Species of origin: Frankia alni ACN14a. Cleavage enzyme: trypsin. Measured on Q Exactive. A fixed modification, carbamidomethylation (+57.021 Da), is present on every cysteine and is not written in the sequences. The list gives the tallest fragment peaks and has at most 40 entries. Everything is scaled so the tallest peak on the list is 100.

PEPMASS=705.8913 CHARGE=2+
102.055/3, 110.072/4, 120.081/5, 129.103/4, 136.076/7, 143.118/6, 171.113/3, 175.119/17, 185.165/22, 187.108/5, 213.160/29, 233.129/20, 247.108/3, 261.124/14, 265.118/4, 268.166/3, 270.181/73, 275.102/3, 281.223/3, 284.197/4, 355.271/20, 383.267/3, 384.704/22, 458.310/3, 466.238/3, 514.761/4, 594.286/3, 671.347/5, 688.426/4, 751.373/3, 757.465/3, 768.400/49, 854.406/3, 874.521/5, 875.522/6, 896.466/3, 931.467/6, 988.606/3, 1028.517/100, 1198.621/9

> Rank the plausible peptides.
VLGLPYPGGPAVDR 0.99

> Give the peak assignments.
- imm. Y, 136.076
- internal LG-CO, 143.118
- internal LG, 171.113
- y1, 175.119
- a2, 185.165
- b2, 213.160
- internal PY-CO, 233.129
- internal PY, 261.124
- internal GLP, 268.166
- b3, 270.181
- internal LGL, 284.197
- a4, 355.271
- b4, 383.267
- y8 2+, 384.704
- y9 2+, 466.238
- y10 2+, 514.761
- y7, 671.347
- y8-NH3, 751.373
- y8, 768.400
- y9, 931.467
- y10, 1028.517
- y12, 1198.621

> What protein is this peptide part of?
tRNA N6-adenosine threonylcarbamoyltransferase (tsaD, Q0RM11), residues 179 to 192.

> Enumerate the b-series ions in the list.
b2, b3 and b4.

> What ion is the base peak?
The peak at m/z 1028.517 comes from y10, that is, the last 10 residues (PYPGGPAVDR), charge 1+.

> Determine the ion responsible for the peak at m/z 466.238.
m/z 466.238 is identified as y9 2+, representing the last 9 residues (YPGGPAVDR), charge 2+.